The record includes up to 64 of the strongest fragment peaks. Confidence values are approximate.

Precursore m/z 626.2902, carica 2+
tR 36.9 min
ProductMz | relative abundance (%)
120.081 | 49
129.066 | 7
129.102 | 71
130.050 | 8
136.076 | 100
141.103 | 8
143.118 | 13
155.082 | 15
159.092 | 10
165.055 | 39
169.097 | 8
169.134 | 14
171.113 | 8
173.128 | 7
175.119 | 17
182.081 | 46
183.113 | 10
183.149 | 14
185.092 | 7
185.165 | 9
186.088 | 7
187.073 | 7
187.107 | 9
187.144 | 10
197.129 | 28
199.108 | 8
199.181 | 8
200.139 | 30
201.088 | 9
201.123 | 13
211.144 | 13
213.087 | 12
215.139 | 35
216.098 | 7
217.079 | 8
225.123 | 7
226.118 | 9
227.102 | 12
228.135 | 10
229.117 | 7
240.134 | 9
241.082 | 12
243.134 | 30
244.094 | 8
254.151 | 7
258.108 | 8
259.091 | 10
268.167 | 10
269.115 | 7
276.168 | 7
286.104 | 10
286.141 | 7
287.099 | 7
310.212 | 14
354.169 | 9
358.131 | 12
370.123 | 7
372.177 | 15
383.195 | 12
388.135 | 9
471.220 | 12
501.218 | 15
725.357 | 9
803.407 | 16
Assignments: y1 at 182.081, b2 at 243.134, b3 at 372.177, b4 at 501.218, b2-H2O at 225.123, b3-H2O at 354.169, a2 at 215.139, internal-LGD at 286.141, internal-GDN at 287.099, internal-EEE-H2O at 370.123, internal-EEE at 388.135, imm Y at 136.076
Shortlist:
1. IEEELGDNAVY | 65%

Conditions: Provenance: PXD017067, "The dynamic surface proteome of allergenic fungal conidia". The sample: organism: Alternaria alternata; material: resting conidia. Protease for the digest: trypsin. The instrument was Q Exactive.